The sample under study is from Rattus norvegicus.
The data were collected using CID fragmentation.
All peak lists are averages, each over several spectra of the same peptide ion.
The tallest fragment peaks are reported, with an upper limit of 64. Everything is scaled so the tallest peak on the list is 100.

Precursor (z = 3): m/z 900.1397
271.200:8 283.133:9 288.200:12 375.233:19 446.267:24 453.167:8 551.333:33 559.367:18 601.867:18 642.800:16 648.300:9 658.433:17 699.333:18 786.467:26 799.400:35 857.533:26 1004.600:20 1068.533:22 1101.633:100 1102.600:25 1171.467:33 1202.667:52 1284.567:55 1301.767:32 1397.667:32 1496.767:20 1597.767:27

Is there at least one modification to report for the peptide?
No, there is none to report.

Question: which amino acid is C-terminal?
Arginine, written R.

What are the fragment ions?
288.200  y2 +LR
375.233  y3 +S
446.267  y4 +A
559.367  y5 +L
658.433  y6 +V
786.467  y7 +Q
857.533  y8 +A
1004.600  y9 +F
1101.633  y10 +P
551.333  y10^2
1202.667  y11 +T
601.867  y11^2
1301.767  y12 +V
648.300  b7
1171.467  b12
1284.567  b13 +L
642.800  b13^2
1397.667  b14 +I
699.333  b14^2
1496.767  b15 +V
1597.767  b16 +T
799.400  b16^2

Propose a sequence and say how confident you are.
SSSVASEAHAEDLIVTPFAQVLASLR (secure)

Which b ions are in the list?
b7, b12, b13, b14, b15 and b16.

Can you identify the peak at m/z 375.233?
The signal at m/z 375.233 corresponds to y3, namely the last 3 residues (SLR), charge 1+.